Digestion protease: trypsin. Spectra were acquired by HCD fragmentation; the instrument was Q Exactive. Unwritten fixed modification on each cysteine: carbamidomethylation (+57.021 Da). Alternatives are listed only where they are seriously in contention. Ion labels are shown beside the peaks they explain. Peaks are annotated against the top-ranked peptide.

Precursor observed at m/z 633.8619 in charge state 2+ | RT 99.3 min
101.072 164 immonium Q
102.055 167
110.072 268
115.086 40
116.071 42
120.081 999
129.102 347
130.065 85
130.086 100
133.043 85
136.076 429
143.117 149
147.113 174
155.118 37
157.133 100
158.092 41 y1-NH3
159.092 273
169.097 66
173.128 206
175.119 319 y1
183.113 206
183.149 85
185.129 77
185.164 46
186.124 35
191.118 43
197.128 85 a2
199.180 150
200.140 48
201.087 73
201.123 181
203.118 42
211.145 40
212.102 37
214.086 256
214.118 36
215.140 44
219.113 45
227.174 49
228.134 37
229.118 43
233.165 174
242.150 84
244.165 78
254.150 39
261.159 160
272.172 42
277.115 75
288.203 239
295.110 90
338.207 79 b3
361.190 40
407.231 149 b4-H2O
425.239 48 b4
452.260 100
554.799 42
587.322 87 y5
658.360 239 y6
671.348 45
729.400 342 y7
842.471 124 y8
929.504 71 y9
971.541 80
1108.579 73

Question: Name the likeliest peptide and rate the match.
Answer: [Gln->pyro-Glu]-QLLSLAANGIQR
Est. probability: 99%

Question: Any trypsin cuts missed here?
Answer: None present.

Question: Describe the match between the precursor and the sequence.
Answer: 0.0 ppm, based on a calculated m/z of 633.8619.

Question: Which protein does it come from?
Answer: Nucleoporin p58/p45 (NUP58, Q9BVL2), residues 292 to 303.

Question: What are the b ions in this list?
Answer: b3 and b4.